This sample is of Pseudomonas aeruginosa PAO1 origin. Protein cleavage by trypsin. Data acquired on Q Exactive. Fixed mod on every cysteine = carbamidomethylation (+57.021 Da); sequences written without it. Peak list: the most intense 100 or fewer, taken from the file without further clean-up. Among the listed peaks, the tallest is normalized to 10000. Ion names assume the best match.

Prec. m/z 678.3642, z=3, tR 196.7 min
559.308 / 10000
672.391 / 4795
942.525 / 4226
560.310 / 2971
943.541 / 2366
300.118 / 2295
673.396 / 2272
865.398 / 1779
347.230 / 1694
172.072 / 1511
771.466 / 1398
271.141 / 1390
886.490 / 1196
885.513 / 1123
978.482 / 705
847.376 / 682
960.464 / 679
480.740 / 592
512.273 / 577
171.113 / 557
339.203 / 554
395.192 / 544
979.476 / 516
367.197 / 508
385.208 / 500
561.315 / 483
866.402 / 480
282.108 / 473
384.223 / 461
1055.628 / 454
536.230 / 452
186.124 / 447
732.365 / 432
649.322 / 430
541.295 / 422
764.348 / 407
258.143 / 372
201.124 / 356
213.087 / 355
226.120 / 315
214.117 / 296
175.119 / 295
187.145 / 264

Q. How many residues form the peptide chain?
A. The peptide is 19 residues long.

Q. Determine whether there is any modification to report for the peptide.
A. Modifications to report: none.

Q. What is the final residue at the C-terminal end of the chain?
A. Lysine (K).

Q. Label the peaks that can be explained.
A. b2 (171.113), GN internal (172.072), SL internal (201.124), PD internal (213.087), GNV internal (271.141), PDS-H2O internal (282.108), PDS internal (300.118), y3 (347.230), IGNV internal (384.223), b5 (536.230), y5-H2O (541.295), y5 (559.308), y5 iso1 (560.310), y5 iso2 (561.315), b6 (649.322), y6 (672.391), y6 iso1 (673.396), b7 (764.348), y7 (771.466), b8-H2O (847.376), b8 (865.398), b8 iso1 (866.402), y8 (885.513), y9 (942.525), b9-H2O (960.464), b9 (978.482), y10 (1055.628)

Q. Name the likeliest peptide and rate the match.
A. LGYDSLDTLIGNVIPDSIK (firm)